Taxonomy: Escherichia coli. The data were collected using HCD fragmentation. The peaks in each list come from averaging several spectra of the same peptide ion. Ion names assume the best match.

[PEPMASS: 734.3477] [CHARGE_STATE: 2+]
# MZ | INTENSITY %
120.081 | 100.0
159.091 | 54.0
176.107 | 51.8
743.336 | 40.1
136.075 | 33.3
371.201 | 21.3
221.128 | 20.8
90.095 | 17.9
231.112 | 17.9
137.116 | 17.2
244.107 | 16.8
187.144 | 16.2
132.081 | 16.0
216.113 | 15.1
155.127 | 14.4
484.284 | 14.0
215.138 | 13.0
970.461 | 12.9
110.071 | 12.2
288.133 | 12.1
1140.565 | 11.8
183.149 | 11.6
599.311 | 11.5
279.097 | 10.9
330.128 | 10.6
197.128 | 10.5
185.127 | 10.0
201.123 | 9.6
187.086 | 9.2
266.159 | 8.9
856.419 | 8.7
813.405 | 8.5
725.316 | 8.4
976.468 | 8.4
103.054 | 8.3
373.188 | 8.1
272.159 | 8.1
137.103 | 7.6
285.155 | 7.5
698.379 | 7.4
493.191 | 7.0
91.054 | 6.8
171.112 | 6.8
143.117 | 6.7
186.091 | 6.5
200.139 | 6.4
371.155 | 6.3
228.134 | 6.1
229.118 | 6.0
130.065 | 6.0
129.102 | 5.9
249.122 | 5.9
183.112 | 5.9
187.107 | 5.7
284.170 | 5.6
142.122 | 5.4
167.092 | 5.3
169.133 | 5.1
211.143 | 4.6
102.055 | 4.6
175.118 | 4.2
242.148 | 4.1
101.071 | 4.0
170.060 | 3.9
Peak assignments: immonium E (102.055); immonium F (120.081); immonium Y (136.075); y1-H2O (137.116); y1 (155.127); immonium W (159.091); int(LS-H2O) (183.112); int(LS) (201.123); int(GW-CO) (216.113); a2 (221.128); int(DL) (229.118); b2-H2O (231.112); int(GW) (244.107); b2 (249.122); y2-H2O (266.159); int(YD) (279.097); y2 (284.170); b3-H2O (288.133); int(DVD) (330.128); y3 (371.201); y4 (484.284); int(YDVD) (493.191); y5 (599.311); y6 (698.379); y7 (813.405); y8 (976.468)
Best hit: FTGWYDVDLSEK(+8.01) (confidence 99%)
PTMs: a heavy SILAC label on K12
Molecular formula: C62[13C]6H94N12[15N]2O22
Bonds covered: 9 of 11
From protein: 2,3-bisphosphoglycerate-dependent phosphoglycerate mutase (gpmA, P62707)
Taxon: Escherichia coli
Order not shown by the fragments: F1-T2, G3-W4